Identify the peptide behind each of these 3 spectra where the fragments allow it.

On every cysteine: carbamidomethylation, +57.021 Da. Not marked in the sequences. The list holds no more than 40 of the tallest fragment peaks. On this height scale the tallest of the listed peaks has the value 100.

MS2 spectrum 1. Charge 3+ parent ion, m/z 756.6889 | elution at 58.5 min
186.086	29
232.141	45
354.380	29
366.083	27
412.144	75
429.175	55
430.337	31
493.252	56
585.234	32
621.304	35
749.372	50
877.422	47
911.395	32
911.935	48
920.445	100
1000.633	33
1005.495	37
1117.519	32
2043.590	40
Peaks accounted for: 232.141 y2 +GR; 493.252 y5 +GGF; 621.304 y6 +Q; 749.372 y7 +Q; 877.422 y8 +Q; 1005.495 y9 +Q; 920.445 y16^2+; 429.175 b5; 911.935 y16-NH3^2+; 412.144 b5-NH3; 1117.519 b11-H2O; 186.086 GQ internal
Proposed sequence: N(deam)GGQAPPQQQQQQQQQGGFGR
Confidence in the match: 85%
Elemental formula: C92H142N34O34
Theoretical neutral mass: 2267.0428 Da
Cleavages seen: 7 of 20
Precursor neutral mass: 2267.045 Da
Order not shown by the fragments: N1-A5, P6-Q12, G17-F19, G20-R21

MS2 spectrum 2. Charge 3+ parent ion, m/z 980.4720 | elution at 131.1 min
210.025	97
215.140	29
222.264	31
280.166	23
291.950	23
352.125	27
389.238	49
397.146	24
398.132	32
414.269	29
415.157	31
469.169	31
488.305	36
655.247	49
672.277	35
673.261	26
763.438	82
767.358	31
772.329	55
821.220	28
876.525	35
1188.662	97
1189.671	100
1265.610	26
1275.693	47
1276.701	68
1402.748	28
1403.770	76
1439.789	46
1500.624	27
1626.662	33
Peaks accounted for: 389.238 y3 +LEK; 488.305 y4 +V; 763.438 y7 +GAF; 876.525 y8 +I; 1188.662 y11 +PSQ; 1275.693 y12 +S; 415.157 b5; 672.277 b7 +AW; 397.146 b5-H2O; 398.132 b5-NH3; 469.169 b6-NH3; 655.247 b7-NH3; 1189.671 y11 iso1; 1276.701 y12 iso1
Proposed sequence: AGNGDAWVQDGN(deam)GKQYSPSQIGAFVLEK at M+2
Confidence in the match: 75%
Runners-up: AGN(deam)GDAWVQDGNGKQYSPSQIGAFVLEK at M+2 (5%)
Precursor neutral mass: 2938.394 Da (M+2 peak)

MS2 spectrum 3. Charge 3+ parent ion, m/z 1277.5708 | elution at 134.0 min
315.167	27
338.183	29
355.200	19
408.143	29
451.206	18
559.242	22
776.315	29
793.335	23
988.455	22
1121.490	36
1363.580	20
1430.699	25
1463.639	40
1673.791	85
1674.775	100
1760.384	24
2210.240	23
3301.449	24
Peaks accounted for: 338.183 y2 +YR; 1121.490 y8; 1463.639 y11 +QVD; 1673.791 y13 +PI; 315.167 b3 +NSL; 559.242 b5 +DE; 793.335 b7 +YA; 776.315 b7-NH3; 355.200 PEK internal; 408.143 DEY internal
Proposed sequence: NSLDEYAPYDPEKDSFFHPIQVDNFTEYEYR at M+2
Confidence in the match: 60%
Precursor neutral mass: 3829.691 Da (M+2 peak)

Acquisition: The study's record names Leishmania tarentolae and Trypanosoma cruzi cruzi. Peptides were generated by digestion with trypsin. MS used: Q Exactive.